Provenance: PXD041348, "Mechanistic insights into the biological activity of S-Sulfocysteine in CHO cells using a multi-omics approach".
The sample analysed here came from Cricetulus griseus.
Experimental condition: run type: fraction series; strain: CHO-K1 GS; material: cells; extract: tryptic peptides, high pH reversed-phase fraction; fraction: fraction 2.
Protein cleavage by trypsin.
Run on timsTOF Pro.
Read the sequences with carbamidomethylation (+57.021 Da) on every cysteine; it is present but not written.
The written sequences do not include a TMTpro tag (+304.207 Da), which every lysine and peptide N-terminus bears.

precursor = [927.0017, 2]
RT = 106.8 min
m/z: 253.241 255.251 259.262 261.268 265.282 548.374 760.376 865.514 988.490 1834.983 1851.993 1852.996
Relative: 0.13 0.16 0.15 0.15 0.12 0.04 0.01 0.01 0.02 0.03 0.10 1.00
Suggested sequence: GEGPDLDVSMPK - 0.90
Modifications: only the fixed ones | Formula: C68[13C]14H135N15[15N]4O26S | Mass error: -0.5 ppm | Intensity explained: 57% | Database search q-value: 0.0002 | Neutral mass: 1851.989 Da | Order not fixed by the main ion series: G1-D5, L6-D7, V8-M10, P11-K12
Peak annotations:
- 548.374: y2
- 760.376: b5
- 865.514: y5
- 988.490: b7
- 1852.996: parent